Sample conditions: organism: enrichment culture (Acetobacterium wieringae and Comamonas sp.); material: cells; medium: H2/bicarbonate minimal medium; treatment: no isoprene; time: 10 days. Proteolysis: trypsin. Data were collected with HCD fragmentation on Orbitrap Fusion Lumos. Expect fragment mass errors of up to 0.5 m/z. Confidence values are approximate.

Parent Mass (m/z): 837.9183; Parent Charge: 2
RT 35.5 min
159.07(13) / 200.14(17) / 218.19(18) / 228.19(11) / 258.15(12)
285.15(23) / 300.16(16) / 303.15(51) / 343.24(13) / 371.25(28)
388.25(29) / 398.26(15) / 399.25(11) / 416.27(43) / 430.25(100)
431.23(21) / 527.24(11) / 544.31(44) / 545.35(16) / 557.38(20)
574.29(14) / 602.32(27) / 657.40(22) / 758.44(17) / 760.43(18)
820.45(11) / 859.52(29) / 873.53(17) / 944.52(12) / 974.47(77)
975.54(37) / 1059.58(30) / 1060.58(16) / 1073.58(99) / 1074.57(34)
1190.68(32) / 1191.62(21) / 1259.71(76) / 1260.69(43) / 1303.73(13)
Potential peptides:
  STNLWVDTTLNPDAK (0.99)
Modifications: none; Elemental formula: C73H115N19O26; Calculated monoisotopic mass: 1673.8261 Da; Precursor error: -2.4 ppm; Intensity explained: 76%; Neutral mass: 1673.822 Da
Fragment assignments: y2 (218.19), y4 (430.25), y5 (544.31), y6 (657.40), y7 (758.44), y8 (859.52), y9 (974.47), y10 (1073.58), y11 (1259.71), b3 (303.15), b4 (416.27), b5 (602.32), y2-H2O (200.14), y5-NH3 (527.24), b3-H2O (285.15), b4-H2O (398.26), a4 (388.25), a5 (574.29), imm(W) (159.07), y4 iso1 (431.23), y5 iso1 (545.35), y9 iso1 (975.54), y10 iso1 (1074.57), y11 iso1 (1260.69)